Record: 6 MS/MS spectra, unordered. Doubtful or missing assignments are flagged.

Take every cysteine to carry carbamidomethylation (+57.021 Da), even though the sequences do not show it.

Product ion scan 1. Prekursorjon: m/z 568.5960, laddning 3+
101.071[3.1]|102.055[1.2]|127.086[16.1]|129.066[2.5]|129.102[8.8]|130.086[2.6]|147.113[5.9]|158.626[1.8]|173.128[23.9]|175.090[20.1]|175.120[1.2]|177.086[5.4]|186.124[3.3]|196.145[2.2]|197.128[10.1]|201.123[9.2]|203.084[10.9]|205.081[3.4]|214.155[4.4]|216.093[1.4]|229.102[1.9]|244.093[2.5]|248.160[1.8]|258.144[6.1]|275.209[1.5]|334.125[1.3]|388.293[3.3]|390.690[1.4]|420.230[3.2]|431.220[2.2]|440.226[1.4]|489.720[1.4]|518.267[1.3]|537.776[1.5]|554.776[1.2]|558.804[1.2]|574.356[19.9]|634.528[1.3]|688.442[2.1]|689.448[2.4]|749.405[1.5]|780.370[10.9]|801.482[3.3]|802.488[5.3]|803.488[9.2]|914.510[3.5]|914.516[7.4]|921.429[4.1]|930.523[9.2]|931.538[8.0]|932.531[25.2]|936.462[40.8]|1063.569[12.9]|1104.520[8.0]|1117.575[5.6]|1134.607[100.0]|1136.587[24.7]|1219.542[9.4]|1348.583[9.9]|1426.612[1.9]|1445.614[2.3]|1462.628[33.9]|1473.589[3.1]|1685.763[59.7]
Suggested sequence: QINEDNERWETNR
Chance of being right: 0.90
Modifications: none
Chemical formula: C69H106N24O27
Share of listed intensity explained: 13%
Cleavages seen: 6 of 12
Species: Homo sapiens
Observed mass: 1702.766 Da
Interpreted peaks:
ion	m/z
a1	101.071
immonium E	102.055
y1	175.120
a2	214.155
y6^2	431.220
y8	1104.520
y9	1219.542
y10	1348.583
y11-NH3	1445.614
y11	1462.628

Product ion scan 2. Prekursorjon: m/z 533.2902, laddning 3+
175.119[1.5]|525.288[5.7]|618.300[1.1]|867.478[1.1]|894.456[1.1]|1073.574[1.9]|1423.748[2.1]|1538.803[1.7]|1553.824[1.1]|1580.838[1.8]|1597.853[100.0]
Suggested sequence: RRPDTLQLWQER
Chance of being right: 0.90
Modifications: none
Chemical formula: C69H112N24O20
Share of listed intensity explained: 95%
Cleavages seen: 4 of 11
Species: Homo sapiens
Observed mass: 1596.849 Da
Interpreted peaks:
ion	m/z
y1	175.119
b4	525.288
y4	618.300
b7	867.478
y8	1073.574
b11	1423.748
precursor	1597.853

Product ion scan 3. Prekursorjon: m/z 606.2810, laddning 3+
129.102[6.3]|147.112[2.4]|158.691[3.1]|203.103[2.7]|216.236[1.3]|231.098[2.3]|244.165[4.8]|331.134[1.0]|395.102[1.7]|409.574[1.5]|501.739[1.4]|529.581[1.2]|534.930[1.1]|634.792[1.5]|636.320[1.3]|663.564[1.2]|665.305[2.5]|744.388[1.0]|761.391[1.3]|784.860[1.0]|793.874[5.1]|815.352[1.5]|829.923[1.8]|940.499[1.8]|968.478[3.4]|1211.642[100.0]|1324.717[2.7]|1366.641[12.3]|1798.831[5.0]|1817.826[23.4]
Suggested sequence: TEEKGVDKDFESSSMK
Chance of being right: 0.90
Modifications: none
Chemical formula: C75H121N19O31S
Share of listed intensity explained: 13%
Cleavages seen: 4 of 15
Species: Homo sapiens
Observed mass: 1815.821 Da
Interpreted peaks:
ion	m/z
y1-H2O	129.102
y1	147.112
a2	203.103
b2	231.098
b9^2	501.739
y14^3	529.581
y12^2	665.305
y14-H2O^2	784.860
y14^2	793.874
y7	815.352

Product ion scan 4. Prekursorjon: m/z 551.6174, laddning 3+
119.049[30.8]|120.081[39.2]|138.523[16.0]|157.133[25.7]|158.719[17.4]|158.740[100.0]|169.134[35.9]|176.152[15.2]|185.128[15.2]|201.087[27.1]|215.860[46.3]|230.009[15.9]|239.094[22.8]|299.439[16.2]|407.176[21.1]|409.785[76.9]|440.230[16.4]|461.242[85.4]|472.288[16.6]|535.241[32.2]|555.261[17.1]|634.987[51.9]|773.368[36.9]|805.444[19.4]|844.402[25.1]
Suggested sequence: EAAPVDLLAAFDGHAR
Chance of being right: 0.90
Modifications: none
Chemical formula: C73H113N21O23
Share of listed intensity explained: 30%
Cleavages seen: 6 of 15
Species: Homo sapiens
Observed mass: 1651.830 Da
Interpreted peaks:
ion	m/z
immonium F	120.081
b2	201.087
y4	440.230
y13^3	461.242
y5	555.261
y7	773.368
y8	844.402

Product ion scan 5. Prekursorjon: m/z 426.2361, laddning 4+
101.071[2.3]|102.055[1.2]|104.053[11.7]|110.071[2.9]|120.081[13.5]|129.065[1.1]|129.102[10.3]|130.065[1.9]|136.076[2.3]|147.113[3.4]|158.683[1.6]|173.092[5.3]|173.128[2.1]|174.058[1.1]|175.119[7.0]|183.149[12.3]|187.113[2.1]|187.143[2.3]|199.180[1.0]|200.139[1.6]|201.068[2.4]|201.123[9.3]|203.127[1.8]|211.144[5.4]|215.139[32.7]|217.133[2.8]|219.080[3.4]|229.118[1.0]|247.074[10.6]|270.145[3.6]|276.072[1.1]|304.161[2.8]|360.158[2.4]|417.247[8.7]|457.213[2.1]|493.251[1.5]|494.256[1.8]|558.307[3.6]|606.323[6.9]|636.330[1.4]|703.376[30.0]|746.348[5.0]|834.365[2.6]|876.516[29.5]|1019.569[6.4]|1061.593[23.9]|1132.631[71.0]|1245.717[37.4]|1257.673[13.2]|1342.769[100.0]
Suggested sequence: MDLPLAGQPLRHPTR
Chance of being right: 0.99
Modifications: none
Chemical formula: C74H124N24O20S
Share of listed intensity explained: 67%
Cleavages seen: 8 of 14
Species: Homo sapiens
Observed mass: 1700.915 Da
Interpreted peaks:
ion	m/z
immonium Q	101.071
immonium M	104.053
immonium H	110.071
internal-AG	129.065
y1	175.119
internal-LP-CO	183.149
y3^2	187.113
internal-DL-CO	201.123
internal-LP	211.144
a2	219.080
internal-DL	229.118
b2	247.074
b3	360.158
b4	457.213
y4-NH3	493.251
y10-NH3^2	558.307
y7	876.516
y9	1061.593
y10	1132.631
y11	1245.717
y12	1342.769

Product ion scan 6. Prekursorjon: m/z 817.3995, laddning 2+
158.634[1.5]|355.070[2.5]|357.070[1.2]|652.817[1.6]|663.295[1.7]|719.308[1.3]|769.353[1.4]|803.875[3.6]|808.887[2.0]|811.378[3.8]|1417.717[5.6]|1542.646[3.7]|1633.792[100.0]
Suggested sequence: SEIGEKQDTELQEK
Chance of being right: 0.60
Observed mass: 1632.784 Da
Interpreted peaks:
ion	m/z
y11^2	652.817
precursor-NH3^2	808.887
y12	1417.717
precursor	1633.792

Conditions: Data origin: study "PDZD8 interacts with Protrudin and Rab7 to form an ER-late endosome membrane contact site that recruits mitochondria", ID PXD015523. Derived from Homo sapiens. Protein cleavage by trypsin. These spectra were measured on Q Exactive Plus. These are deconvoluted peaks, so an ion of higher charge, the precursor included, can appear at its 1+ m/z.